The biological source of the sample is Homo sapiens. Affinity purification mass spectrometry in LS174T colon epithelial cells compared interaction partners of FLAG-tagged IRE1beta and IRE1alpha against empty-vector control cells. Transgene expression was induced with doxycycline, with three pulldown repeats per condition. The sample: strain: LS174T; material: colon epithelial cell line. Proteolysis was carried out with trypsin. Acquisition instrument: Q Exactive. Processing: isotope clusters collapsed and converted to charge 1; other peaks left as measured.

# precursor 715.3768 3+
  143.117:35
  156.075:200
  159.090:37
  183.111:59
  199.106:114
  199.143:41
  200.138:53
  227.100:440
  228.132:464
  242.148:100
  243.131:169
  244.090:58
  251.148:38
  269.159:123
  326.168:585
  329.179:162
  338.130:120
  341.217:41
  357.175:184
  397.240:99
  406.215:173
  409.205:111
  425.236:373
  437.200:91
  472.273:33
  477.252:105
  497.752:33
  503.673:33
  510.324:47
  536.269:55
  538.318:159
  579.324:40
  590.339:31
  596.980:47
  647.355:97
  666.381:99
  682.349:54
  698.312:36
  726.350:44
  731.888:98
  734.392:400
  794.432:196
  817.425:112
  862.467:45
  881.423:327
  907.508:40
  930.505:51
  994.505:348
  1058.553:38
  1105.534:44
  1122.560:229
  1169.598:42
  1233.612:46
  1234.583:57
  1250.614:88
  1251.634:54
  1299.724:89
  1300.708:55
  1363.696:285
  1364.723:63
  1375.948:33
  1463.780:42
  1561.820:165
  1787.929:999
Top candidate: GGLEPEVVLQQLM[+15.9949]SGLAHLH (99%)
Mods: oxidation on M13 | Elemental formula: C94H154N26O29S | Precursor mass error: -0.5 ppm | Explained intensity: 78% | Backbone bonds with an ion: 15 of 19 | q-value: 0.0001 | Species: Homo sapiens | Observed mass: 2143.109 Da | Residues whose order the peaks leave open: G1-L3, P5-V7
Assignments:
  156.075 y1
  269.159 y2
  406.215 y3
  477.252 y4
  590.339 y5
  647.355 y6
  734.392 y7
  881.423 y8
  994.505 y9
  497.752 y9++
  1122.560 y10
  1250.614 y11
  1363.696 y12
  682.349 y12++
  731.888 y13++
  1787.929 y16
  228.132 b3
  357.175 b4
  251.148 y2-H2O
  817.425 y8-CH4SO
  930.505 y9-CH4SO
  1105.534 y10-NH3
  200.138 a3
  329.179 a4
  199.106 internal-EP-CO
  199.143 internal-VV
  227.100 internal-EP
  242.148 internal-LQ
  243.131 internal-LE
  326.168 internal-PEV
  341.217 internal-VLQ
  425.236 internal-PEVV
  538.318 internal-PEVVL
  666.381 internal-PEVVLQ